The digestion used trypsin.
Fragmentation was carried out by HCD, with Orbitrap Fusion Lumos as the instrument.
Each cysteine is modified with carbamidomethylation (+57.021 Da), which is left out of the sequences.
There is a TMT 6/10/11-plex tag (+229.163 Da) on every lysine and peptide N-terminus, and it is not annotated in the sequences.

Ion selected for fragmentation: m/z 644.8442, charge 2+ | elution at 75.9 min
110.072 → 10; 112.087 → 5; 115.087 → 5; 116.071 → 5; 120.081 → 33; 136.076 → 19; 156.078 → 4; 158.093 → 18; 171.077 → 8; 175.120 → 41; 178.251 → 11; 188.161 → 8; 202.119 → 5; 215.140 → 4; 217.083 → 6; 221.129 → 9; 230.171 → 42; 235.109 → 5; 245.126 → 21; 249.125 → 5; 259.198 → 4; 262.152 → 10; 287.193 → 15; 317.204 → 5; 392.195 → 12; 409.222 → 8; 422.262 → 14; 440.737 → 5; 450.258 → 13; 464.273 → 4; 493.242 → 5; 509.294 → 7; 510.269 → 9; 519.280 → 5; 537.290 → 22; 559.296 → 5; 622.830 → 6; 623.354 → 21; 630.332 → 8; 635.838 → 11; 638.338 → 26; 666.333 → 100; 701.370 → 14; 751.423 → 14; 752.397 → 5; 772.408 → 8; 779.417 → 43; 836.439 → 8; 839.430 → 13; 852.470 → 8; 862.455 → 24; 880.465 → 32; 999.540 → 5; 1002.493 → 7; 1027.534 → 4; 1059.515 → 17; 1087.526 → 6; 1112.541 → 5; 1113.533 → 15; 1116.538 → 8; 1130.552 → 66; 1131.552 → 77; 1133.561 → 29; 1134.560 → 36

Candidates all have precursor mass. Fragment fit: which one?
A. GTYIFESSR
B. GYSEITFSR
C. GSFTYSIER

The answer is GYSEITFSR, option B.

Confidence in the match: 99%
Peak annotations:
- 175.120: y1
- 262.152: y2
- 409.222: y3
- 510.269: y4
- 623.354: y5
- 752.397: y6
- 839.430: y7
- 1002.493: y8
- 287.193: b1
- 450.258: b2
- 537.290: b3
- 666.333: b4
- 779.417: b5
- 880.465: b6
- 1027.534: b7
- 158.093: y1-NH3
- 245.126: y2-NH3
- 392.195: y3-NH3
- 493.242: y4-NH3
- 519.280: b3-H2O
- 862.455: b6-H2O
- 259.198: a1
- 422.262: a2
- 509.294: a3
- 638.338: a4
- 751.423: a5
- 852.470: a6
- 999.540: a7
- 635.838: parent-H2O++
- 215.140: internal IT
- 217.083: internal SE
- 221.129: internal TF-CO
- 235.109: internal FS
- 249.125: internal TF
- 112.087: Imm-R-NH3
- 120.081: Imm-F
- 136.076: Imm-Y
- 230.171: tag ion